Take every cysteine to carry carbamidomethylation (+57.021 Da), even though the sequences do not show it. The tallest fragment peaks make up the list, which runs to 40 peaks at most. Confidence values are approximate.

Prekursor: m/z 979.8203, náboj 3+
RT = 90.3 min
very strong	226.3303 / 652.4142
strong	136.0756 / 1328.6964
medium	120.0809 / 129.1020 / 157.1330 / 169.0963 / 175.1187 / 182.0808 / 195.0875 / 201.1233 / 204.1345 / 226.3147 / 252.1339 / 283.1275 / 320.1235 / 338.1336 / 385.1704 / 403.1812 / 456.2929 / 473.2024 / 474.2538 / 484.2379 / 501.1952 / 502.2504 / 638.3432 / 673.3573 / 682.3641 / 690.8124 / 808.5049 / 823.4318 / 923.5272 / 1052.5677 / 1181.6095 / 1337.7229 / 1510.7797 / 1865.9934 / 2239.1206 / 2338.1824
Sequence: SSYYVVSGNDPAAEEPSRAVLDALLEGK
Conf.: 0.60
Measured neutral mass: 2936.439 Da
What each peak is: y1-H2O 129.1020, immonium Y 136.0756, y2 204.1345, b3-H2O 320.1235, b3 338.1336, a4 473.2024, b4 501.1952, y18 1865.9934, y22 2239.1206, y23 2338.1824
Probably mixed in: HKSEVEIPATVTAFVFEEDGVPVPALR, charge 3, m/z 979.86; its peaks: y1 175.1187, y4 456.2929, y6 652.4142, y8 808.5049, b7 823.4318, y9 923.5272, y10 1052.5677, y11 1181.6095, b14 1510.7797

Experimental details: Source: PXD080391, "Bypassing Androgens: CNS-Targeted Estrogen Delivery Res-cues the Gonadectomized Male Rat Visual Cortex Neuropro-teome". Sample organism: Rattus norvegicus. Visual cortex homogenized in 8 M urea, reduced, alkylated, trypsin digested, C18 cleanup; nanoLC on PepMap Neo C18 with Orbitrap Exploris 480, positive mode, DDA (90 min gradient) and DIA (60 min, variable 8 m/z windows). Recorded for this sample: strain: Brown Norway; material: visual cortex. The proteins had been digested by trypsin. Instrument for these spectra: Orbitrap Exploris 480.